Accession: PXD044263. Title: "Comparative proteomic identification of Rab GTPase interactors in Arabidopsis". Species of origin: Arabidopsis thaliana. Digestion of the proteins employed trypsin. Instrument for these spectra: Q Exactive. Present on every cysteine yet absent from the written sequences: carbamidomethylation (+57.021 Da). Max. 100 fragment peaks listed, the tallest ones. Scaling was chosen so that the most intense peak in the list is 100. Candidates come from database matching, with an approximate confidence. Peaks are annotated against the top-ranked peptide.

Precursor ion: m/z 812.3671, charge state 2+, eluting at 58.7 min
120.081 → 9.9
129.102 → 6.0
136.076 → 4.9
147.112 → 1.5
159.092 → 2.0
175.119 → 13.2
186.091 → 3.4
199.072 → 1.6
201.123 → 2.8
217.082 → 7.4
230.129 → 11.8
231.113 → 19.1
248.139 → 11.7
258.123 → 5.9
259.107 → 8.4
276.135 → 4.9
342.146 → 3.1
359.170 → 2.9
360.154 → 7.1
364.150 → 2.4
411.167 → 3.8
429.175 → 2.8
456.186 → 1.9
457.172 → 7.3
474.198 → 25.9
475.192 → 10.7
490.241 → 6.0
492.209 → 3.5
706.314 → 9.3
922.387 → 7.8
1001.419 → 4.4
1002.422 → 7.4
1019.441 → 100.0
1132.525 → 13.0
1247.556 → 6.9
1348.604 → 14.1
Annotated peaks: 175.119 -> y1 | 490.241 -> y3 | 706.314 -> y5 | 922.387 -> y7 | 1019.441 -> y8 | 1132.525 -> y9 | 1247.556 -> y10 | 1348.604 -> y11 | 276.135 -> b2 | 492.209 -> b4 | 1002.422 -> y8-NH3 | 258.123 -> b2-H2O | 259.107 -> b2-NH3 | 359.170 -> b3-H2O | 360.154 -> b3-NH3 | 474.198 -> b4-H2O | 248.139 -> a2 | 199.072 -> int(TD-H2O) | 217.082 -> int(TD) | 364.150 -> int(FTD) | 120.081 -> immonium F | 159.092 -> immonium W
Call: QFTDIPSESEWER
P(correct): 99%
Mods: none; Theoretical neutral mass: 1622.7213 Da; Backbone bonds with an ion: 8 of 12; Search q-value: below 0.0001; Neutral mass: 1622.720 Da